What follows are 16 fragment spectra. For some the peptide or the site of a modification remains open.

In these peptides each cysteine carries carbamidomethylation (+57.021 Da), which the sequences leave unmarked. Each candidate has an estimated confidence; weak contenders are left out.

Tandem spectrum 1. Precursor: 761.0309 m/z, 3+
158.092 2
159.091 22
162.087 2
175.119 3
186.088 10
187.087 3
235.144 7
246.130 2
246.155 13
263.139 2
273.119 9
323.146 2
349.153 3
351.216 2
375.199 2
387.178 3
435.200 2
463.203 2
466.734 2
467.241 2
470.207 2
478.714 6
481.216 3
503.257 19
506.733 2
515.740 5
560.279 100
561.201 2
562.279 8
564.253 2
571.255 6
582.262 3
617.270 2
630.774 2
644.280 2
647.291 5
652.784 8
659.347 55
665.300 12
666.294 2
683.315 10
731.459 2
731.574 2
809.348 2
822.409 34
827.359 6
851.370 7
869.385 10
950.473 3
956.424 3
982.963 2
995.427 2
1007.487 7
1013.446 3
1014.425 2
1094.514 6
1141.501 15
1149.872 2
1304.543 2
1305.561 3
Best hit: not identified

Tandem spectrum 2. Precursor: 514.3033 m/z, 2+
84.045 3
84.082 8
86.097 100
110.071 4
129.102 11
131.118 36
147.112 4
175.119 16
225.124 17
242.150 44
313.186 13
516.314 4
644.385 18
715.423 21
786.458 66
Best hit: no reliable match

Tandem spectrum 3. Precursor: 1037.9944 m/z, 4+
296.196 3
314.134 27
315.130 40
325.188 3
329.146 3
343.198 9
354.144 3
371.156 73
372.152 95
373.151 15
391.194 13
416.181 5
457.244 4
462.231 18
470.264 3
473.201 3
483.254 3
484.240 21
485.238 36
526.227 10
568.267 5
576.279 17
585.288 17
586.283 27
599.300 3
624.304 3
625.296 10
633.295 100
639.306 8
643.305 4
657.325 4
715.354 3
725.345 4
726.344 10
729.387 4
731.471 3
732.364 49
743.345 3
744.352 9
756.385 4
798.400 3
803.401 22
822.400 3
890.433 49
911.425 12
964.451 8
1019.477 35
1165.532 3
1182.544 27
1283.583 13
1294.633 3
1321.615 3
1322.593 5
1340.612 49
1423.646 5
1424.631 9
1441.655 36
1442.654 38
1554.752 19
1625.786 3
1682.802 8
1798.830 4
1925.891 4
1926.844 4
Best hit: no peptide assigned

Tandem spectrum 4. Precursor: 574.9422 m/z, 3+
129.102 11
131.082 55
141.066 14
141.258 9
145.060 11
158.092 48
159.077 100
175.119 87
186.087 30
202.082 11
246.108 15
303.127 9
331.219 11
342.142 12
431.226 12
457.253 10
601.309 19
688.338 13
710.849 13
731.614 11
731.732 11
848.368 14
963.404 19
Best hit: TGSGGVASSSESNRDRR
Conf.: more likely than not
Other candidates: none close
Annotation:
| m/z | ion |
|---|---|
| 175.119 | y1 |
| 331.219 | y2 |
| 710.849 | y13²⁺ |
| 159.077 | b2 |
| 246.108 | b3 |
| 303.127 | b4 |
| 158.092 | y1-NH3 |
| 141.066 | b2-H2O |
| 342.142 | b5-H2O |
| 131.082 | a2 |
| 145.060 | GS internal |
| 202.082 | SN internal |

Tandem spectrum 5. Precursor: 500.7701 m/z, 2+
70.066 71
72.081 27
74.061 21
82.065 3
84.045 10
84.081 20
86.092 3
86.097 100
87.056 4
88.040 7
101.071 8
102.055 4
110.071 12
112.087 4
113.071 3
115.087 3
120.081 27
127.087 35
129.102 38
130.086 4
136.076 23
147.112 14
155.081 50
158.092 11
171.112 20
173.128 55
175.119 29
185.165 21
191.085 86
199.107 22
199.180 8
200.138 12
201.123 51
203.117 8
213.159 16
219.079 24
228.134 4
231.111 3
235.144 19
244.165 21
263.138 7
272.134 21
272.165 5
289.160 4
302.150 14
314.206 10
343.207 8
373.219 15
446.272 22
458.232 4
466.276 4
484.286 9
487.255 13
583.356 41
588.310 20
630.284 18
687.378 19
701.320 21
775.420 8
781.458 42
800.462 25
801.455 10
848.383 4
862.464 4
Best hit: no reliable match

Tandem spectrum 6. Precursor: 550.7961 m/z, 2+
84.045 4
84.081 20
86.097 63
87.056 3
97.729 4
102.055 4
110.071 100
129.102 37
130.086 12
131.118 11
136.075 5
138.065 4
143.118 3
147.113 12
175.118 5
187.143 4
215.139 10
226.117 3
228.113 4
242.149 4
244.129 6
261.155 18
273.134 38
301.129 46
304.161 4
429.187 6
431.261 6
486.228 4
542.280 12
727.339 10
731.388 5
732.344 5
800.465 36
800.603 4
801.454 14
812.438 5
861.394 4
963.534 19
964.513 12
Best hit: HYGIKPETR
Conf.: less likely
Other candidates: none close
Annotation:
| m/z | ion |
|---|---|
| 175.118 | y1 |
| 800.465 | y7 |
| 963.534 | y8 |
| 301.129 | b2 |
| 273.134 | a2 |
| 542.280 | precursor-NH3²⁺ |
| 84.045 | E-H2O immonium |
| 84.081 | K-NH3 immonium |
| 86.097 | L/I immonium |
| 102.055 | E immonium |
| 110.071 | H immonium |
| 136.075 | Y immonium |

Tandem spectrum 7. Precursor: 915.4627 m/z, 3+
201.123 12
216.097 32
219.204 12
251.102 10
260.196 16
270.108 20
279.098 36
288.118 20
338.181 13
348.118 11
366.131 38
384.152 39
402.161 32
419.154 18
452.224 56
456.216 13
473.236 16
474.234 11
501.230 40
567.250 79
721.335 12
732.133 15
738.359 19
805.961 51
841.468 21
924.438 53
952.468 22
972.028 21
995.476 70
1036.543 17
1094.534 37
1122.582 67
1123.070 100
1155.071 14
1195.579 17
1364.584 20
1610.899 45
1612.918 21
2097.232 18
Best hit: no peptide assigned

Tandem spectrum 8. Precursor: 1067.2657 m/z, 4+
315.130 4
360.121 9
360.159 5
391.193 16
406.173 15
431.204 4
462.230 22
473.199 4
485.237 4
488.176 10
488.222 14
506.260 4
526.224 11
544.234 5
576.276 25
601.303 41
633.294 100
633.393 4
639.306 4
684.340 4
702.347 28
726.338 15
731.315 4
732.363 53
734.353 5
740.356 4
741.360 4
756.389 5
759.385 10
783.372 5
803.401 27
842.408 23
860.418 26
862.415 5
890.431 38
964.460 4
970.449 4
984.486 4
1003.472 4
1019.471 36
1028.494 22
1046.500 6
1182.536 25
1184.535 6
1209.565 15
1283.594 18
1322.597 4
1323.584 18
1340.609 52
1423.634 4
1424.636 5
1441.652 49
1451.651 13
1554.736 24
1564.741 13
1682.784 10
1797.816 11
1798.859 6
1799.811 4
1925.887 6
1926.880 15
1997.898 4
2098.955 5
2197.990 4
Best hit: no reliable match

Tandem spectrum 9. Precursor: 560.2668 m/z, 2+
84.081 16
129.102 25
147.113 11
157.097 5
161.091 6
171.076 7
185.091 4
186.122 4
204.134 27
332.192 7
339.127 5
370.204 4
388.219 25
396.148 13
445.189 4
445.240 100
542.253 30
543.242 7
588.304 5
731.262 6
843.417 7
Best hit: EGADAVSGTQGK
Conf.: highly likely
Other candidates: none close
Chemical formula: C44H74N14O20 | Monoisotopic mass: 1118.5204 Da | Precursor error: -1.2 ppm | Taxon: Homo sapiens
Annotation:
| m/z | ion |
|---|---|
| 147.113 | y1 |
| 204.134 | y2 |
| 332.192 | y3 |
| 543.242 | b6 |
| 129.102 | y1-H2O |
| 186.122 | y2-H2O |
| 84.081 | K-NH3 immonium |

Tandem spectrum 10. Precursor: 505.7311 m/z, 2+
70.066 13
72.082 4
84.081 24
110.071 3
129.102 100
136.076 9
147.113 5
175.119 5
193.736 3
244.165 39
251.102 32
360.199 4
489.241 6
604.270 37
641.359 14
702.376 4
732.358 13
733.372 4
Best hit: DYKDEQGR
Conf.: highly likely
Other candidates: none close
Chemical formula: C41H63N13O17 | Monoisotopic mass: 1009.4465 Da | Precursor error: +1.1 ppm | Taxon: Homo sapiens
Annotation:
| m/z | ion |
|---|---|
| 175.119 | y1 |
| 360.199 | y3 |
| 489.241 | y4 |
| 604.270 | y5 |
| 732.358 | y6 |
| 251.102 | a2 |
| 84.081 | K-NH3 immonium |
| 136.076 | Y immonium |

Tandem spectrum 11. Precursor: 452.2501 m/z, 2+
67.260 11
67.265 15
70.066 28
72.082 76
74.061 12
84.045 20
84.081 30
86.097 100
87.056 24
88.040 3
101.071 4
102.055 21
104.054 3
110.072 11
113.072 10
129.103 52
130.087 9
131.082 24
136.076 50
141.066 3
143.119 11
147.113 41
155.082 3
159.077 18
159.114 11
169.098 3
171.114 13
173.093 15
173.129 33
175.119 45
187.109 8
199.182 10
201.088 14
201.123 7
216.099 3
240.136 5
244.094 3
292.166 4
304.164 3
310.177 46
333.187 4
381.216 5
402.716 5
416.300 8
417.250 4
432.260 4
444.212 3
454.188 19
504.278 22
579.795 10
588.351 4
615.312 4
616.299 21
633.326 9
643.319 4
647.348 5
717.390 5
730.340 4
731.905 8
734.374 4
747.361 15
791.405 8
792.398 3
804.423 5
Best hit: VSEGDLRK
Conf.: more likely than not
Other candidates: none close
Annotation:
| m/z | ion |
|---|---|
| 147.113 | y1 |
| 416.300 | y3 |
| 588.351 | y5 |
| 717.390 | y6 |
| 804.423 | y7 |
| 402.716 | y7²⁺ |
| 187.109 | b2 |
| 129.103 | y1-H2O |
| 130.087 | y1-NH3 |
| 169.098 | b2-H2O |
| 159.114 | a2 |
| 72.082 | V immonium |
| 84.045 | E-H2O immonium |
| 84.081 | K-NH3 immonium |
| 86.097 | L/I immonium |
| 88.040 | D immonium |
| 102.055 | E immonium |

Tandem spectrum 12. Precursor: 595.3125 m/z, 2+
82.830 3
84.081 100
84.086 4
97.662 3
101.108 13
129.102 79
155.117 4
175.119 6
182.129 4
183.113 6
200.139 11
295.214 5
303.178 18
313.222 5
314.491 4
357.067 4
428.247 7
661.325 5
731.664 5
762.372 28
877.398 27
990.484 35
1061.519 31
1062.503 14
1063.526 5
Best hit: KAIMIEVDDR
Conf.: more likely than not
Other candidates: none close
Annotation:
| m/z | ion |
|---|---|
| 175.119 | y1 |
| 877.398 | y7 |
| 990.484 | y8 |
| 1061.519 | y9 |
| 200.139 | b2 |
| 313.222 | b3 |
| 182.129 | b2-H2O |
| 183.113 | b2-NH3 |
| 295.214 | b3-H2O |
| 101.108 | a1 |
| 84.081 | K-NH3 immonium |

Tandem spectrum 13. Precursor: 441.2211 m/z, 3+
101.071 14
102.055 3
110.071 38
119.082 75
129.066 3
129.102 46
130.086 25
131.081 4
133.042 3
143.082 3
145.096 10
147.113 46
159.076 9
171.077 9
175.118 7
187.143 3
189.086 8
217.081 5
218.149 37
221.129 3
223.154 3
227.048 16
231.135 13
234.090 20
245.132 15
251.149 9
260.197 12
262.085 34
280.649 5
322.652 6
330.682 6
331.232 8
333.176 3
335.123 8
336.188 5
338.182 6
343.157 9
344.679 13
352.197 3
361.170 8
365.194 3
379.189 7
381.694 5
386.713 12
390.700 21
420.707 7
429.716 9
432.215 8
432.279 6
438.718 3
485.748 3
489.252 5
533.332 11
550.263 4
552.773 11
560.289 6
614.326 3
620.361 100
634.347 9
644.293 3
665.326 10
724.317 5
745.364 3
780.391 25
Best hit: no reliable match

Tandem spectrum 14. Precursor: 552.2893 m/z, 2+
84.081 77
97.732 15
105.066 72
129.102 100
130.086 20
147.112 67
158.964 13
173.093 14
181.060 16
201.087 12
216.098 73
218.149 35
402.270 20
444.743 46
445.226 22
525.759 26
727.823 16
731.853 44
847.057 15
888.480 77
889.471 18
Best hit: SQGADKDLAAK
Conf.: highly likely
Other candidates: none close
Chemical formula: C45H78N14O18 | Monoisotopic mass: 1102.5619 Da | Precursor error: +2.0 ppm | Taxon: Homo sapiens
Annotation:
| m/z | ion |
|---|---|
| 147.112 | y1 |
| 218.149 | y2 |
| 402.270 | y4 |
| 888.480 | y9 |
| 444.743 | y9²⁺ |
| 216.098 | b2 |
| 129.102 | y1-H2O |
| 130.086 | y1-NH3 |
| 84.081 | K-NH3 immonium |

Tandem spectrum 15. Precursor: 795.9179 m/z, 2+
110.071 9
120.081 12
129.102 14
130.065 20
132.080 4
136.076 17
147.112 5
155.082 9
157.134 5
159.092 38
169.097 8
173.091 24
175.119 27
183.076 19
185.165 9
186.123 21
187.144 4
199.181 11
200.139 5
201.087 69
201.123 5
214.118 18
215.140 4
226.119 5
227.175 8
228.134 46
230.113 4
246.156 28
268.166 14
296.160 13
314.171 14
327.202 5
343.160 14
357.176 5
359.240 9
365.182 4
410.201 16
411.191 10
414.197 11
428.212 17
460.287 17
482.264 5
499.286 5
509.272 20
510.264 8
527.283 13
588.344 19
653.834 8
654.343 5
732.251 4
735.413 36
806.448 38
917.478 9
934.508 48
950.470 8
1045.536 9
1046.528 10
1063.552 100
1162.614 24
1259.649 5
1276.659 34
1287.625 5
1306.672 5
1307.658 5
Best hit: no peptide assigned

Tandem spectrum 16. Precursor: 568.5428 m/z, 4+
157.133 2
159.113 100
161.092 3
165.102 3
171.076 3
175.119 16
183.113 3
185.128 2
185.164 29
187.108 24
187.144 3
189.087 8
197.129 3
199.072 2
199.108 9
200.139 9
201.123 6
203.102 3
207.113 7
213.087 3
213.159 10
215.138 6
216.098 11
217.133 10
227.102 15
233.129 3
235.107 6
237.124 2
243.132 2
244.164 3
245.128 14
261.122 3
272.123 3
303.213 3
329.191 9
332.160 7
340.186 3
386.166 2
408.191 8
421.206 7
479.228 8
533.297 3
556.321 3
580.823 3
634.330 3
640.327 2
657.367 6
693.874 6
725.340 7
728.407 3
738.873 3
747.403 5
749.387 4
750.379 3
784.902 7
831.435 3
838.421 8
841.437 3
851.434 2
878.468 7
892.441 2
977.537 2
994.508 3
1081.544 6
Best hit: unidentified

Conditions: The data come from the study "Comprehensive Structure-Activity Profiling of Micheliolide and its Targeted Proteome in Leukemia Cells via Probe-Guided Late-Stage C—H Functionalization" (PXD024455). The biological source of the sample is Homo sapiens. The sample: strain: M9-ENL1; material: cell lysate; extract: neutravidin pull-down with biotinylated micheliolide probe. Digestion protease: trypsin. Measured on Q Exactive Plus (HCD).